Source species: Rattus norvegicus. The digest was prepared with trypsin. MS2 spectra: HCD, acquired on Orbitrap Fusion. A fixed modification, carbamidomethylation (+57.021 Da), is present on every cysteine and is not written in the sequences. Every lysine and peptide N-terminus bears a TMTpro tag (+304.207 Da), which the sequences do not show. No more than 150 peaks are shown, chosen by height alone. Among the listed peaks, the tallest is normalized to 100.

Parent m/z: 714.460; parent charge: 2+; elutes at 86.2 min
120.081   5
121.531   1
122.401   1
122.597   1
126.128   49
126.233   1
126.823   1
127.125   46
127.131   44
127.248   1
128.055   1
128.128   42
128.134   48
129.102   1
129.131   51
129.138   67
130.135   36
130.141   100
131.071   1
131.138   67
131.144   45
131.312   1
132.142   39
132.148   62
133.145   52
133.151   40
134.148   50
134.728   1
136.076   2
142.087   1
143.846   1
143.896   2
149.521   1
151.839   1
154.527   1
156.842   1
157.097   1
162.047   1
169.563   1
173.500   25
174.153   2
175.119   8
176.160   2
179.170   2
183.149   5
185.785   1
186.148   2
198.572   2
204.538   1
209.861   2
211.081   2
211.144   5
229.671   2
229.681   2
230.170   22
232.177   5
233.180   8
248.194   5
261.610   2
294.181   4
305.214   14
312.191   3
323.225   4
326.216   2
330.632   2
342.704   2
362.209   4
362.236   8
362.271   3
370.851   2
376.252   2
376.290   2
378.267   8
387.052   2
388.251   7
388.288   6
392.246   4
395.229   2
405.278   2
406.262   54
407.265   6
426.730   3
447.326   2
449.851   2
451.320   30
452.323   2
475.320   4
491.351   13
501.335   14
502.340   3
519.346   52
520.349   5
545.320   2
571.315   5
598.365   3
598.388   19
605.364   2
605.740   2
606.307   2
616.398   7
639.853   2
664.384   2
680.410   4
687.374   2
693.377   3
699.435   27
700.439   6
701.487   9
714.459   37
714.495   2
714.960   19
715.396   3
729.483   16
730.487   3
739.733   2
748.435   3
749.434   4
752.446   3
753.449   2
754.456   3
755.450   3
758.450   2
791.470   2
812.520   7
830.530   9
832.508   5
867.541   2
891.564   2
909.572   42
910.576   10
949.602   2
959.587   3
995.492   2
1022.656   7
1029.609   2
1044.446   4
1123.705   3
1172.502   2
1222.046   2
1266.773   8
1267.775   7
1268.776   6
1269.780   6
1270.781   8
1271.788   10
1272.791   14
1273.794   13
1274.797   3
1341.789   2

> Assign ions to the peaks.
{"451.320": "y1 +K", "598.388": "y2 +F", "699.435": "y3 +T", "812.520": "y4 +I", "909.572": "y5 +P", "1022.656": "y6 +L", "406.262": "b1 +T", "519.346": "b2 +L", "616.398": "b3 +P", "729.483": "b4 +I", "830.530": "b5 +T", "891.564": "y5-H2O", "501.335": "b2-H2O", "959.587": "b6-H2O", "378.267": "a1", "491.351": "a2", "701.487": "a4", "714.459": "precursor++", "183.149": "LP-CO internal", "211.144": "LP internal", "294.181": "PIT-H2O internal", "312.191": "PIT internal", "362.209": "ITF internal", "120.081": "immonium F", "305.214": "whole tag", "126.128": "reporter ion", "127.125": "reporter ion", "127.131": "reporter ion", "128.128": "reporter ion", "128.134": "reporter ion", "129.131": "reporter ion", "129.138": "reporter ion", "130.135": "reporter ion", "130.141": "reporter ion", "131.138": "reporter ion", "131.144": "reporter ion", "132.142": "reporter ion", "132.148": "reporter ion", "133.145": "reporter ion", "133.151": "reporter ion", "134.148": "reporter ion", "407.265": "b1 M+1", "452.323": "y1 M+1", "502.340": "b2-H2O M+1", "520.349": "b2 M+1", "700.439": "y3 M+1", "714.960": "precursor++ M+1", "730.487": "b4 M+1", "910.576": "y5 M+1"}

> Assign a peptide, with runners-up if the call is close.
TLPITFK
Confidence in the match: fairly high
Also possible: TIPLTFK (very low)
The sequence fits with Ile and with Leu.

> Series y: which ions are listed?
y1, y2, y3, y4, y5 and y6.

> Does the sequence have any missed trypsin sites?
None.

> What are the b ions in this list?
b1, b2, b3, b4 and b5.

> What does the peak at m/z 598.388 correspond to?
Peak m/z 598.388 -> y2: the last 2 residues (FK), charge 1+.